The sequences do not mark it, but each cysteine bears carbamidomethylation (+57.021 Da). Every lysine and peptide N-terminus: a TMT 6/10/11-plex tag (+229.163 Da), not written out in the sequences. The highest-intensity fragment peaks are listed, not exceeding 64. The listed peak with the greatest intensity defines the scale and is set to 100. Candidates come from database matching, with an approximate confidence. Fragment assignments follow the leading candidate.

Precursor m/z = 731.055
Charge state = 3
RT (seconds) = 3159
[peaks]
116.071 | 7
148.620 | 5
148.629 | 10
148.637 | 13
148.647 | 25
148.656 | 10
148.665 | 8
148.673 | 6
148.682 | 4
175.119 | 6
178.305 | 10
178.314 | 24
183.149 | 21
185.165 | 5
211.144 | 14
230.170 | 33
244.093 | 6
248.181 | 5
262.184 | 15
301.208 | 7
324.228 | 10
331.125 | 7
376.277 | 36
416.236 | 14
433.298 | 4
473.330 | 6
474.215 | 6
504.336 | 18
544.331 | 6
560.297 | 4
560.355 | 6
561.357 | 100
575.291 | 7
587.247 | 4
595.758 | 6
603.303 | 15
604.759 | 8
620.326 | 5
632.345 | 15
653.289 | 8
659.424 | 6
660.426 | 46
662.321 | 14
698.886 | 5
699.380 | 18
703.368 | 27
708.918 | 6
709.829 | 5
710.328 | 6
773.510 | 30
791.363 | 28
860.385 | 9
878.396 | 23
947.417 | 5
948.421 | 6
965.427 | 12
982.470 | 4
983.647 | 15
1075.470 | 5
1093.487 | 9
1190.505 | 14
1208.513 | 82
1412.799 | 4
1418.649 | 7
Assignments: 183.149 is int(PI-CO), 211.144 is int(PI), 230.170 is intact tag, 244.093 is int(QD), 324.228 is int(PIL), 331.125 is int(SQD), 376.277 is y(1), 504.336 is y(2), 544.331 is y(3)-NH3, 561.357 is y(3), 575.291 is b(3), 660.426 is y(4), 662.321 is b(4), 773.510 is y(5), 791.363 is b(5), 860.385 is b(6)-H2O, 878.396 is b(6), 947.417 is b(7)-H2O, 965.427 is b(7), 983.647 is y(7), 1075.470 is b(8)-H2O, 1093.487 is b(8), 1190.505 is b(9)-H2O, 1208.513 is b(9), 1418.649 is b(11)
Best match: EESSESSQDPILVGQK
ID confidence: confident, 99%
Modified residues: only the fixed ones | Molecular formula: C87[13C]8H157N21[15N]2O35 | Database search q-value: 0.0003 | Neutral mass: 2190.143 Da | Residues whose order the peaks leave open: E1-S3, P10-I11

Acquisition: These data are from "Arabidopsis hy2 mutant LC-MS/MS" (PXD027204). Biological source: Arabidopsis thaliana. Experimental condition: strain: Col-4; material: seedlings; genotype: wild type; medium: half-strength Murashige and Skoog, 1% sucrose, agar; fraction: 5. For digestion, trypsin was used. MS instrument: Orbitrap Fusion Lumos | fragmentation: HCD.